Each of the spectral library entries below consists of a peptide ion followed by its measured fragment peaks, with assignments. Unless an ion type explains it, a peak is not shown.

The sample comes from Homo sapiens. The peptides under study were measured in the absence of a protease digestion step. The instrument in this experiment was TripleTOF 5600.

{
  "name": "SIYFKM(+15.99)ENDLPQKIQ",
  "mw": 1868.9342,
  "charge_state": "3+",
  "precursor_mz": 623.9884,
  "mzs": [120.083, 136.077, 147.078, 173.128, 201.123, 226.118, 260.162, 354.214, 364.188, 388.253, 467.301, 613.371, 726.443, 1029.477, 1144.496, 1257.587, 1506.753, 1669.832, 1869.947],
  "intensities": [36, 120, 54, 327, 132, 155, 43, 132, 67, 107, 248, 999, 40, 63, 188, 103, 60, 349, 59],
  "assignment": ["imm(F)", "imm(Y)", "y1", "a2", "b2", "int PQ", "y2", "int PQK", "b3", "y3", "int LPQK", "y5", "y6", "b8", "b9", "b10", "y12", "y13", "precursor"]
}
Conf.: 0.99